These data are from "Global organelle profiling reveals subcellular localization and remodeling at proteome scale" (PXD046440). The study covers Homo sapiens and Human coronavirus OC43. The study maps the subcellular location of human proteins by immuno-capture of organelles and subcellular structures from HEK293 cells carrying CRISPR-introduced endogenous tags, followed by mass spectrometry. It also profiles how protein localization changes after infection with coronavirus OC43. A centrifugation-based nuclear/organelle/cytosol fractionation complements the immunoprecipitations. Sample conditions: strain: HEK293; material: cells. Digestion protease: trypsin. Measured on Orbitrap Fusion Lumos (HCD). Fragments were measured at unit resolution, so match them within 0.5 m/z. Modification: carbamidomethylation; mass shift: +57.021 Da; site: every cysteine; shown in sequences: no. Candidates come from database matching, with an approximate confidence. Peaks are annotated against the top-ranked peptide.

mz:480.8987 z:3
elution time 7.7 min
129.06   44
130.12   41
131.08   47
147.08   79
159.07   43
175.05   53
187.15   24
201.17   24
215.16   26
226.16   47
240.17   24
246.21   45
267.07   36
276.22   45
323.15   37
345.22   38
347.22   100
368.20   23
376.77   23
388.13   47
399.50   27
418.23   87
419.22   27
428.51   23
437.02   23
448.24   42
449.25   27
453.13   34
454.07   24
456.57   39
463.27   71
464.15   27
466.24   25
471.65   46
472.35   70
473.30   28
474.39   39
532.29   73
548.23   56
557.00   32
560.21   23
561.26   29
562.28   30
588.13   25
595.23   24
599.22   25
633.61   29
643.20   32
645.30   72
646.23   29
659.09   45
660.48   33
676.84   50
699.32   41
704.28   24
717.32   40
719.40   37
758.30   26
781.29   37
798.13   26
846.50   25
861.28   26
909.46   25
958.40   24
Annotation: y(1) +R 175.05, y(2) +T 276.22, y(3) +A 347.22, y(4) +A 418.23, y(5) +N 532.29, y(6) +Q 660.48, y(7)^2+ +D 388.13, y(8) +A 846.50, y(10)^2+ +HE 557.00, y(12)^3+ +GL 428.51, b(2) +AS 159.07, b(5) +GLH 466.24, b(6) +E 595.23, b(8) +AD 781.29, b(9) +Q 909.46, y(7)-NH3 758.30, y(9)-NH3 958.40, b(5)-H2O 448.24, a(2) 131.08, y(4) M+1 419.22
Peptide call: ASGLHEADQNAATR (near certain)
PTMs: none; Chemical formula: C57H93N21O23; Monoisotopic mass: 1439.6753 Da; Bond coverage: 11 of 13; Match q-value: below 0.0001; Order not shown by the fragments: A1-S2, G3-L4